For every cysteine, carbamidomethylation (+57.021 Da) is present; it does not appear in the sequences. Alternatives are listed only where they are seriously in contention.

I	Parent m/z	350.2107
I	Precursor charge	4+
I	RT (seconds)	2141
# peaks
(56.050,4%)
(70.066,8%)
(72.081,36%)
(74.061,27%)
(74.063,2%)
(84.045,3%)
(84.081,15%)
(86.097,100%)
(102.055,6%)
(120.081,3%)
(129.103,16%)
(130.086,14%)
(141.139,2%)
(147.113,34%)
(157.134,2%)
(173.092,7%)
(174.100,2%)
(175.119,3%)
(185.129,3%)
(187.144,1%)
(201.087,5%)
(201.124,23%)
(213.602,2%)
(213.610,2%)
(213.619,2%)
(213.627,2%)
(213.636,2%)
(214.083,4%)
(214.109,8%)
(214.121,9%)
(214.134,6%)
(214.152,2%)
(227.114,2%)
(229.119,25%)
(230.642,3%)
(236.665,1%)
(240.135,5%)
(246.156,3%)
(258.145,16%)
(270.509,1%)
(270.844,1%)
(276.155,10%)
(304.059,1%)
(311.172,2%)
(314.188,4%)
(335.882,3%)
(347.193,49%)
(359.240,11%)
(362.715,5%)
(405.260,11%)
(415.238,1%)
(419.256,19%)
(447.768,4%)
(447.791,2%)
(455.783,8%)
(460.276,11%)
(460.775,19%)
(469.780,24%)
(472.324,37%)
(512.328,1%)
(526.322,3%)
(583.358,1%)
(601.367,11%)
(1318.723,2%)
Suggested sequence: SRLNRPLTLAEK
Certainty: confident
Molecular formula: C60H108N20O18
Theoretical neutral mass: 1396.8150 Da
Mass error: -1.0 ppm
Bonds covered: 7 of 11
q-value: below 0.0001
Source protein: Aconitate hydratase, mitochondrial (CNAG_01137, J9VL89)
Protein positions: 62-73
Observed mass: 1396.814 Da
Order not shown by the fragments: S1-R5
Ions assigned:
ion	m/z
y(1)	147.113
y(1)^2	74.061
y(2)	276.155
y(3)	347.193
y(3)^2	174.100
y(4)	460.276
y(4)^2	230.642
b(5)^2	314.188
b(6)^2	362.715
b(7)^2	419.256
b(8)^2	469.780
b(9)^2	526.322
y(1)-18	129.103
y(1)-17	130.086
y(2)-18	258.145
b(2)-17	227.114
b(8)-18^2	460.775
int(LA-28)	157.134
int(AE-28)	173.092
int(LA)	185.129
int(AE)	201.087
P immonium	70.066
E-18 immonium	84.045
K-17 immonium	84.081
L/I immonium	86.097
E immonium	102.055

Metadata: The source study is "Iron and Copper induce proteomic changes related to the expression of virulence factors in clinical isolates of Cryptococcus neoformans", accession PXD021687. Source organism: Cryptococcus neoformans VNI. Conditions of this sample: strain: clinical isolate 2807 (VNI); material: cytoplasmic protein extract of yeast cells; medium: minimal medium. Digest: trypsin. Source instrument: Q Exactive HF.